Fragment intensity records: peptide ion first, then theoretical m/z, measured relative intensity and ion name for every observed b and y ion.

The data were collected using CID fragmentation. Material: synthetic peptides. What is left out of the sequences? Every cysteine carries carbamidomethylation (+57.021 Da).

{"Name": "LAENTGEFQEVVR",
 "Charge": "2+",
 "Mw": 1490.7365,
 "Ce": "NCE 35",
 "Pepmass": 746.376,
 "ions": {"274.187": [0.274, "y2"],"314.171": [0.116, "b3"],"373.256": [0.188, "y3"],"389.216": [0.008, "y6^2"],"428.214": [0.078, "b4"],"482.248": [0.097, "y8^2"],"502.298": [0.271, "y4"],"529.262": [0.169, "b5"],"586.283": [0.042, "b6"],"589.794": [0.051, "y10^2"],"630.357": [0.351, "y5"],"654.315": [0.361, "y11^2"],"689.833": [0.172, "y12^2"],"715.326": [0.203, "b7"],"777.425": [0.504, "y6"],"862.394": [0.044, "b8"],"906.468": [0.205, "y7"],"963.489": [1.000, "y8"],"990.453": [0.096, "b9"],"1064.537": [0.390, "y9"],"1119.495": [0.092, "b10"],"1178.580": [0.240, "y10"],"1218.564": [0.173, "b11"],"1307.623": [0.054, "y11"],"1317.632": [0.153, "b12"]}}

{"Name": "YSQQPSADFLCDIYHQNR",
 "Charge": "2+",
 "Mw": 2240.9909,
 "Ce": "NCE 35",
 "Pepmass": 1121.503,
 "ions": {"379.161": [0.025, "b3"],"417.220": [0.234, "y3"],"507.220": [0.177, "b4"],"554.279": [0.480, "y4"],"604.273": [0.033, "b5"],"683.322": [0.116, "y10^2"],"691.305": [0.021, "b6"],"717.343": [0.668, "y5"],"740.836": [0.010, "y11^2"],"762.342": [0.062, "b7"],"776.354": [0.058, "y12^2"],"830.427": [0.697, "y6"],"868.396": [0.616, "y14^2"],"877.369": [0.181, "b8"],"913.396": [0.046, "b15^2"],"932.426": [0.093, "y15^2"],"945.454": [0.274, "y7"],"977.425": [0.017, "b16^2"],"996.455": [0.089, "y16^2"],"1024.437": [0.081, "b9"],"1034.447": [0.113, "b17^2"],"1039.971": [0.144, "y17^2"],"1105.484": [0.804, "y8"],"1137.521": [0.021, "b10"],"1218.568": [0.360, "y9"],"1297.552": [0.013, "b11"],"1365.637": [0.975, "y10"],"1412.579": [0.253, "b12"],"1480.664": [0.278, "y11"],"1525.663": [0.137, "b13"],"1551.701": [0.177, "y12"],"1638.733": [0.141, "y13"],"1688.726": [0.070, "b14"],"1735.786": [1.000, "y14"],"1825.785": [0.130, "b15"],"1863.844": [0.019, "y15"],"1953.844": [0.084, "b16"]}}

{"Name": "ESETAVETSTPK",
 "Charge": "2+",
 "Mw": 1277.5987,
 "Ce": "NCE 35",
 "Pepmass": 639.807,
 "ions": {"217.082": [0.014, "b2"],"244.166": [0.274, "y2"],"345.213": [0.236, "y3"],"346.124": [0.097, "b3"],"381.206": [0.020, "y7^2"],"432.245": [0.109, "y4"],"447.172": [0.037, "b4"],"467.248": [0.038, "y9^2"],"518.209": [0.153, "b5"],"531.769": [0.064, "y10^2"],"533.293": [0.369, "y5"],"575.285": [0.101, "y11^2"],"617.278": [0.453, "b6"],"662.336": [1.000, "y6"],"746.320": [0.056, "b7"],"761.404": [0.963, "y7"],"832.441": [0.345, "y8"],"847.368": [0.036, "b8"],"933.489": [0.349, "y9"],"934.400": [0.257, "b9"],"1035.448": [0.196, "b10"],"1062.531": [0.051, "y10"],"1132.500": [0.050, "b11"],"1149.563": [0.023, "y11"]}}

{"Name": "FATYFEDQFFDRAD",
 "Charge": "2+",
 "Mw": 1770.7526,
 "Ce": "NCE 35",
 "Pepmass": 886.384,
 "ions": {"320.160": [0.050, "b3"],"361.183": [0.144, "y3"],"476.210": [0.262, "y4"],"483.224": [0.032, "b4"],"571.741": [0.011, "y9^2"],"623.278": [0.448, "y5"],"630.292": [0.068, "b5"],"645.275": [0.056, "y10^2"],"726.807": [0.175, "y11^2"],"759.335": [0.121, "b6"],"770.347": [0.391, "y6"],"777.331": [0.350, "y12^2"],"784.346": [1.000, "b12^2"],"812.849": [0.058, "y13^2"],"819.865": [0.850, "b13^2"],"874.362": [0.120, "b7"],"898.405": [0.146, "y7"],"1002.420": [0.105, "b8"],"1013.432": [0.327, "y8"],"1142.475": [0.400, "y9"],"1149.489": [0.147, "b9"],"1289.543": [0.482, "y10"],"1296.557": [0.107, "b10"],"1411.584": [0.142, "b11"],"1452.607": [0.111, "y11"],"1553.654": [0.040, "y12"],"1567.685": [0.011, "b12"]}}

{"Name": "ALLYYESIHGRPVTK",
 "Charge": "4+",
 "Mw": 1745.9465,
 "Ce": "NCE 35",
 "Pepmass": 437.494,
 "ions": {"147.113": [0.003, "y1"],"174.118": [0.001, "y3^2"],"185.128": [0.574, "b2"],"265.493": [0.042, "y7^3"],"298.213": [0.213, "b3"],"303.187": [0.008, "y8^3"],"329.206": [0.015, "y6^2"],"332.198": [0.038, "y9^3"],"347.229": [0.001, "y3"],"375.212": [0.028, "y10^3"],"397.735": [0.027, "y7^2"],"429.567": [0.360, "y11^3"],"444.282": [0.003, "y4"],"454.277": [0.012, "y8^2"],"461.276": [0.048, "b4"],"497.793": [0.055, "y9^2"],"534.288": [0.003, "b14^3"],"545.782": [0.006, "b9^2"],"562.315": [0.161, "y10^2"],"574.293": [0.001, "b10^2"],"600.383": [0.001, "y5"],"624.339": [0.008, "b5"],"643.846": [1.000, "y11^2"],"652.343": [0.007, "b11^2"],"657.404": [0.003, "y6"],"700.870": [0.001, "b12^2"],"725.378": [0.116, "y12^2"],"750.404": [0.001, "b13^2"],"753.382": [0.005, "b6"],"781.920": [0.001, "y13^2"],"794.463": [0.001, "y7"],"800.928": [0.001, "b14^2"],"840.414": [0.002, "b7"],"907.547": [0.001, "y8"],"953.498": [0.001, "b8"]}}

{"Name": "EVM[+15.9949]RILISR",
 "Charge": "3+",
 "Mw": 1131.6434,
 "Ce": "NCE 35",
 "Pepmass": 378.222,
 "ions": {"131.579": [0.001, "y2^2"],"175.119": [1.000, "y1"],"188.121": [0.217, "y3^2"],"229.118": [0.025, "b2"],"244.663": [0.149, "y4^2"],"262.151": [0.610, "y2"],"323.173": [0.067, "b5^2"],"375.235": [0.102, "y3"],"376.154": [0.004, "b3"],"379.256": [0.005, "y6^2"],"379.715": [0.010, "b6^2"],"436.257": [0.025, "b7^2"],"452.773": [0.242, "y7^2"],"479.773": [0.009, "b8^2"],"488.319": [0.644, "y4"],"502.308": [0.004, "y8^2"],"532.255": [0.006, "b4"],"601.403": [0.031, "y5"],"645.339": [0.023, "b5"],"757.504": [0.001, "y6"],"758.423": [0.010, "b6"]}}

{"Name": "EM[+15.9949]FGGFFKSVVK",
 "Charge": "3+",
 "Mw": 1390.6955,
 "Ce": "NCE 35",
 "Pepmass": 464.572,
 "ions": {"147.113": [0.011, "y1"],"173.128": [0.002, "y3^2"],"246.181": [0.013, "y2"],"277.085": [0.015, "b2"],"280.692": [0.017, "y5^2"],"345.250": [0.008, "y3"],"354.226": [0.047, "y6^2"],"424.154": [0.006, "b3"],"427.760": [0.142, "y7^2"],"432.282": [0.053, "y4"],"456.271": [0.240, "y8^2"],"480.718": [0.002, "b8^2"],"481.175": [0.002, "b4"],"484.782": [0.769, "y9^2"],"524.234": [0.003, "b9^2"],"538.197": [0.004, "b5"],"558.316": [1.000, "y10^2"],"573.768": [0.002, "b10^2"],"623.302": [0.008, "b11^2"],"631.834": [0.005, "y11^2"],"685.265": [0.005, "b6"],"707.445": [0.004, "y6"],"832.333": [0.003, "b7"],"854.513": [0.001, "y7"],"911.535": [0.001, "y8"],"960.428": [0.001, "b8"],"1047.460": [0.001, "b9"],"1146.529": [0.001, "b10"]}}

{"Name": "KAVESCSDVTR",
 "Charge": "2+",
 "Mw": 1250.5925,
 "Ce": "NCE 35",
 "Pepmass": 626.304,
 "ions": {"175.119": [0.004, "y1"],"200.139": [0.041, "b2"],"258.145": [0.002, "b5^2"],"276.167": [0.071, "y2"],"299.208": [0.088, "b3"],"375.235": [0.542, "y3"],"412.682": [0.022, "y7^2"],"428.250": [0.105, "b4"],"439.190": [0.005, "b8^2"],"477.203": [0.009, "y8^2"],"490.262": [0.058, "y4"],"515.282": [0.050, "b5"],"526.737": [0.031, "y9^2"],"539.248": [0.009, "b10^2"],"562.256": [0.023, "y10^2"],"577.294": [0.155, "y5"],"675.313": [0.036, "b6"],"737.325": [0.308, "y6"],"762.345": [0.015, "b7"],"824.357": [1.000, "y7"],"877.372": [0.551, "b8"],"953.399": [0.813, "y8"],"976.440": [0.083, "b9"],"1052.468": [0.748, "y9"],"1077.488": [0.068, "b10"],"1123.505": [0.826, "y10"]}}

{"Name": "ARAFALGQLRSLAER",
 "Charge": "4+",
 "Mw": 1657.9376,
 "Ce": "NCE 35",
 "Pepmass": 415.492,
 "ions": {"175.119": [0.004, "y1"],"188.103": [0.003, "y3^2"],"223.629": [0.004, "b4^2"],"228.146": [0.007, "b2"],"259.148": [0.078, "b5^2"],"282.171": [0.002, "y7^3"],"288.161": [0.007, "y5^2"],"299.183": [0.016, "b3"],"304.162": [0.009, "y2"],"315.690": [0.279, "b6^2"],"324.858": [0.037, "y8^3"],"343.865": [0.301, "y9^3"],"344.200": [0.301, "b7^2"],"362.217": [0.034, "b10^3"],"366.212": [0.062, "y6^2"],"375.199": [0.064, "y3"],"381.560": [0.414, "y10^3"],"391.228": [0.008, "b11^3"],"405.239": [0.028, "y11^3"],"408.230": [0.020, "b8^2"],"422.754": [0.138, "y7^2"],"428.923": [0.013, "b12^3"],"446.251": [0.034, "b4"],"452.602": [0.009, "b13^3"],"454.261": [0.005, "y12^3"],"464.772": [0.030, "b9^2"],"477.940": [0.011, "y13^3"],"486.783": [0.276, "y8^2"],"488.283": [0.024, "y4"],"495.616": [0.002, "b14^3"],"515.294": [1.000, "y9^2"],"517.288": [0.295, "b5"],"529.974": [0.002, "y14^3"],"542.822": [0.008, "b10^2"],"571.836": [0.315, "y10^2"],"575.315": [0.022, "y5"],"586.338": [0.026, "b11^2"],"607.354": [0.034, "y11^2"],"630.372": [0.097, "b6"],"642.880": [0.010, "b12^2"],"678.399": [0.001, "b13^2"],"687.394": [0.011, "b7"],"716.407": [0.001, "y13^2"],"742.920": [0.001, "b14^2"],"815.452": [0.003, "b8"]}}

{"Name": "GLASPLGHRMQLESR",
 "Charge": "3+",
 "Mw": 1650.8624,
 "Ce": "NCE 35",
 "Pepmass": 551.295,
 "ions": {"171.113": [0.041, "b2"],"175.119": [0.006, "y1"],"196.100": [0.001, "y3^2"],"242.150": [0.031, "b3"],"262.151": [0.059, "y2"],"329.182": [0.045, "b4"],"367.203": [0.004, "b8^2"],"382.192": [0.001, "y6^2"],"391.194": [0.008, "y3"],"426.235": [0.008, "b5"],"445.254": [0.011, "b9^2"],"460.243": [0.027, "y7^2"],"504.278": [0.016, "y4"],"510.774": [0.016, "b10^2"],"528.772": [0.058, "y8^2"],"557.283": [0.057, "y9^2"],"574.803": [0.008, "b11^2"],"596.340": [0.007, "b7"],"613.825": [0.087, "y10^2"],"631.345": [0.009, "b12^2"],"632.336": [0.013, "y5"],"662.351": [0.972, "y11^2"],"695.867": [0.179, "b13^2"],"705.867": [0.456, "y12^2"],"733.399": [0.044, "b8"],"739.383": [0.020, "b14^2"],"741.386": [1.000, "y13^2"],"763.377": [0.016, "y6"],"889.500": [0.006, "b9"],"919.478": [0.001, "y7"],"1020.541": [0.002, "b10"],"1148.599": [0.001, "b11"]}}